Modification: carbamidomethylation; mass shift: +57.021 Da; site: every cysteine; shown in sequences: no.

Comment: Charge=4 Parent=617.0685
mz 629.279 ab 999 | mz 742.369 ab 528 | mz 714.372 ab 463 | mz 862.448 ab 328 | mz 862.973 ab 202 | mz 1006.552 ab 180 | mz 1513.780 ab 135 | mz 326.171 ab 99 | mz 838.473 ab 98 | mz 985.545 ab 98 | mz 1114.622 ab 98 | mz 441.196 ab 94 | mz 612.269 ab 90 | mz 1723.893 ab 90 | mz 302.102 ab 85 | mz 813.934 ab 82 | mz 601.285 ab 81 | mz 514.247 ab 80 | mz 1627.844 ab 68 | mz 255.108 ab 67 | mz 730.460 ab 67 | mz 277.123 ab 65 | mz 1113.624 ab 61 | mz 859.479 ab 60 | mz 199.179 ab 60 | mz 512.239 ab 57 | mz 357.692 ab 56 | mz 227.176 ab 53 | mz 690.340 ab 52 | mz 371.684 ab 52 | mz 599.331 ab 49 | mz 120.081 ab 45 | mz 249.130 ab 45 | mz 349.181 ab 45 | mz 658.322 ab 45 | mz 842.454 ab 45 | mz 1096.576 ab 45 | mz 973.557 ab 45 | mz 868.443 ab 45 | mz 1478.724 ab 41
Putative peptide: DRWGNIPLDDAVQFNHLEVVK [probable, 90%]
Mods: none | Mass error: -2.0 ppm | Intensity explained: 68% | Backbone bonds with an ion: 7 of 20 | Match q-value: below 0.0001 | Observed mass: 2464.245 Da
Identified fragments:
mz 629.279 ab 999 label b5 | mz 742.369 ab 528 label b6 | mz 714.372 ab 463 label a6 | mz 862.448 ab 328 label y15^2+ | mz 862.973 ab 202 label n/a | mz 1006.552 ab 180 label n/a | mz 1513.780 ab 135 label y13 | mz 326.171 ab 99 label PLD internal | mz 838.473 ab 98 label y7 | mz 985.545 ab 98 label y8 | mz 1114.622 ab 98 label n/a | mz 441.196 ab 94 label b3-NH3 | mz 612.269 ab 90 label n/a | mz 1723.893 ab 90 label y15 | mz 302.102 ab 85 label n/a | mz 813.934 ab 82 label y14^2+ | mz 601.285 ab 81 label a5 | mz 514.247 ab 80 label n/a | mz 1627.844 ab 68 label n/a | mz 255.108 ab 67 label b2-NH3 | mz 730.460 ab 67 label n/a | mz 277.123 ab 65 label n/a | mz 1113.624 ab 61 label y9 | mz 859.479 ab 60 label n/a | mz 199.179 ab 60 label n/a | mz 512.239 ab 57 label PLDDA internal | mz 357.692 ab 56 label n/a | mz 227.176 ab 53 label n/a | mz 690.340 ab 52 label n/a | mz 371.684 ab 52 label b6^2+ | mz 599.331 ab 49 label n/a | mz 120.081 ab 45 label imm(F) | mz 249.130 ab 45 label n/a | mz 349.181 ab 45 label n/a | mz 658.322 ab 45 label n/a | mz 842.454 ab 45 label n/a | mz 1096.576 ab 45 label y9-NH3 | mz 973.557 ab 45 label n/a | mz 868.443 ab 45 label n/a | mz 1478.724 ab 41 label n/a

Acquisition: Digestion of the proteins employed trypsin.